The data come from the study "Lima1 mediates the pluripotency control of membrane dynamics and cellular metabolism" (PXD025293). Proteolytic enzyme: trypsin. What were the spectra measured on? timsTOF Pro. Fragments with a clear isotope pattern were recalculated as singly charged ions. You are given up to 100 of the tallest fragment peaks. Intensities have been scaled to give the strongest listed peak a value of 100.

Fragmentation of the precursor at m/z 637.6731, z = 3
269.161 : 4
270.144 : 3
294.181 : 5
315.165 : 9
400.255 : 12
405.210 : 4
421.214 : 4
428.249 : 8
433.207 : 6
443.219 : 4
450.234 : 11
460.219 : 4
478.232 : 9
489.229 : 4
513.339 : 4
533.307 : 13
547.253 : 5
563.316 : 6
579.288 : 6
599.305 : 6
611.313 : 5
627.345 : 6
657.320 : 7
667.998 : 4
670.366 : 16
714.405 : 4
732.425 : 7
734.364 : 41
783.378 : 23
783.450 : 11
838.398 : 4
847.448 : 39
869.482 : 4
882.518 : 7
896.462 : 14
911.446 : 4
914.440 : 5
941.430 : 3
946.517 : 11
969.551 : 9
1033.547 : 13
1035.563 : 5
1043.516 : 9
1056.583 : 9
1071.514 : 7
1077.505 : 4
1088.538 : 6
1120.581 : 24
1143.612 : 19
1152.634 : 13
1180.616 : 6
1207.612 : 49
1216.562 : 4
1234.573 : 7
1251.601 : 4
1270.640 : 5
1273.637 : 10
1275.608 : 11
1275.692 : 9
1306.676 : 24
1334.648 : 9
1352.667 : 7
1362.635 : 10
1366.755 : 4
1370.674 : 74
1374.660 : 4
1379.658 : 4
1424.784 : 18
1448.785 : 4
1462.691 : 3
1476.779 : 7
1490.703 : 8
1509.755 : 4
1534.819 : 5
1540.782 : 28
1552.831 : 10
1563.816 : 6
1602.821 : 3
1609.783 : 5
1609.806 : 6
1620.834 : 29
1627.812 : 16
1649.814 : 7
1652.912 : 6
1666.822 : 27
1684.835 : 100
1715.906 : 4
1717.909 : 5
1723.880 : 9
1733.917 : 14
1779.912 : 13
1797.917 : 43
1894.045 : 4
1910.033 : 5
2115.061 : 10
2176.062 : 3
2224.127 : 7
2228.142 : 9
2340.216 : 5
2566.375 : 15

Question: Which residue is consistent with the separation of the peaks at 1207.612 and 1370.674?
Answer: The residue matching the gap of 163.062 is tyrosine (Y), residue mass 163.063.

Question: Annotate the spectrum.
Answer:
294.18	y2 +FK
734.36	y6
847.45	y7 +L
946.52	y8 +V
1033.55	y9 +S
1120.58	y10 +S
1207.61	y11 +S
1370.67	y12 +Y
1540.78	y14 +GI
1627.81	y15 +S
1684.84	y16 +G
1797.92	y17 +L
428.25	b5
533.31	y5-CH4SO
670.37	y6-CH4SO
783.45	y7-CH4SO
882.52	y8-CH4SO
969.55	y9-CH4SO
1056.58	y10-CH4SO
1143.61	y11-CH4SO
1306.68	y12-CH4SO
1352.67	y12-H2O
1476.78	y14-CH4SO
1563.82	y15-CH4SO
1609.81	y15-H2O
1620.83	y16-CH4SO
1666.82	y16-H2O
1733.92	y17-CH4SO
1779.91	y17-H2O
400.26	a5
315.17	internal LGSG

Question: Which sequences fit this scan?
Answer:
#1 ILGSGIYSSSVLHGM[Oxidation]VFK | 99%

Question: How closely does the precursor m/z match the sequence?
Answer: theoretical_mz=637.6730; error=+0.2 ppm.